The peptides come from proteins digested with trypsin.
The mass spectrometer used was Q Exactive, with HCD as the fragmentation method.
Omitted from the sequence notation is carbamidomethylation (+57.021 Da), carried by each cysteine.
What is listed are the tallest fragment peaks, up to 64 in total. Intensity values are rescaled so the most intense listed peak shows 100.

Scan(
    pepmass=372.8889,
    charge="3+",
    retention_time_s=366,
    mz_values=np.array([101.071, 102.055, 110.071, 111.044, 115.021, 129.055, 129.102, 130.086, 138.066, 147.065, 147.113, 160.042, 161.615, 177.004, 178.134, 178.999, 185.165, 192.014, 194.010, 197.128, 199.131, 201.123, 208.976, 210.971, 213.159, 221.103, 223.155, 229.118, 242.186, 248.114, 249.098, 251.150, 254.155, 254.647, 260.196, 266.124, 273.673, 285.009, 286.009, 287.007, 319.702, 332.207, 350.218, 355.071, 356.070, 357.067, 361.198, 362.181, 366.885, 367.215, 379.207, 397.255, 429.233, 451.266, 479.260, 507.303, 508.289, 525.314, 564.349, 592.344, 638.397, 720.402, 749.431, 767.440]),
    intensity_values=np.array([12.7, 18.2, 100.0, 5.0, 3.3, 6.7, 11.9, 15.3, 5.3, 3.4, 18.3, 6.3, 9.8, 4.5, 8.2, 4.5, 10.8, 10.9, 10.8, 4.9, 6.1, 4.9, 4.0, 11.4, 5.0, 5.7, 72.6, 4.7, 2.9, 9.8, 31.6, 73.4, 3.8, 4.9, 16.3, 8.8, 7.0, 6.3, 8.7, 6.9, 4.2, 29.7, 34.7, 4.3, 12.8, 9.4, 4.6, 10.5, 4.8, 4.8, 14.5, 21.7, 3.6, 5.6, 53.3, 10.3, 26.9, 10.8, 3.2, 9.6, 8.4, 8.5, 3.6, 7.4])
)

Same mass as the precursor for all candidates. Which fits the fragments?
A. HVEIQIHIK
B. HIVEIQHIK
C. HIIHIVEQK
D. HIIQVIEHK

Option B, HIVEIQHIK. Matched b and y ions by option: 9 for A, 14 for B, 2 for C and 2 for D.

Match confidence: 0.99
Peaks accounted for: 147.113 y(1), 260.196 y(2), 397.255 y(3), 199.131 y(3)++, 525.314 y(4), 638.397 y(5), 319.702 y(5)++, 767.440 y(6), 251.150 b(2), 350.218 b(3), 479.260 b(4), 592.344 b(5), 720.402 b(6), 429.233 b(7)++, 129.102 y(1)-H2O, 130.086 y(1)-NH3, 242.186 y(2)-H2O, 507.303 y(4)-H2O, 508.289 y(4)-NH3, 254.647 y(4)-NH3++, 749.431 y(6)-H2O, 332.207 b(3)-H2O, 223.155 a(2), 451.266 a(4), 564.349 a(5), 366.885 p-H2O+++, 367.215 p-NH3+++, 185.165 internal IV-CO, 201.123 internal VE-CO, 213.159 internal IV, 229.118 internal VE, 266.124 internal QH, 379.207 internal IQH, 101.071 imm Q, 102.055 imm E, 110.071 imm H